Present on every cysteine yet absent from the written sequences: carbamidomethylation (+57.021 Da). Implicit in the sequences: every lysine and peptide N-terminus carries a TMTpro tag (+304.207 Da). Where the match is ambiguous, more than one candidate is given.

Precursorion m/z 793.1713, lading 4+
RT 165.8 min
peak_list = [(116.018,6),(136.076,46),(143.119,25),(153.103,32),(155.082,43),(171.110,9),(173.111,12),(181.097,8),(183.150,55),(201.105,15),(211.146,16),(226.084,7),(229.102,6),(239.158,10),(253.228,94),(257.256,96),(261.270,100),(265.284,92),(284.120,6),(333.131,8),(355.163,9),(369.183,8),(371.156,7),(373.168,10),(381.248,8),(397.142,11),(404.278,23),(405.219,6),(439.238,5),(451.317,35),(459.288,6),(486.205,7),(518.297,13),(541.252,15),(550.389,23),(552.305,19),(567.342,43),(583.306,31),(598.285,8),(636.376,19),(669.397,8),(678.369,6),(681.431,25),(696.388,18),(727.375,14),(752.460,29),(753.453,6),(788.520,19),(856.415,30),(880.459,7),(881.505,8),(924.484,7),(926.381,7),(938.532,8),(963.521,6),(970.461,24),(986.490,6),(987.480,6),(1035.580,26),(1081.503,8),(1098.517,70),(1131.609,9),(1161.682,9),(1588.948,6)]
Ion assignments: 451.32 is y(1) | 550.39 is y(2) | 681.43 is y(3) | 752.46 is y(4) | 881.51 is y(5) | 938.53 is y(6) | 1035.58 is y(7) | 518.30 is y(7)^2+ | 404.28 is b(1) | 567.34 is b(2) | 727.38 is b(3) | 856.42 is b(4) | 970.46 is b(5) | 1098.52 is b(6) | 1081.50 is b(6)-NH3 | 355.16 is internal-PGEA | 373.17 is internal-GLSD | 381.25 is internal-LPIG | 439.24 is internal-PMLP | 583.31 is internal-PIGLSD | 136.08 is Y immonium
Putative peptide: VYCENQPMLPIGLSDIPGEAMVK [near certain]
Mods: only the fixed ones
Chemical formula: C128[13C]14H231N29[15N]4O41S3
Bonds covered: 13 of 22
Source protein: Casein kinase II subunit beta (Csnk2b, G3HZG2)
Observed mass: 3168.656 Da
Stretches of unproven order: P7-I16

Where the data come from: Taxon: Cricetulus griseus. Conditions of this sample: run type: fraction series; strain: CHO-K1 GS; material: cells; extract: tryptic peptides, high pH reversed-phase fraction; fraction: fraction 3. Proteolysis was carried out with trypsin. Instrument: timsTOF Pro.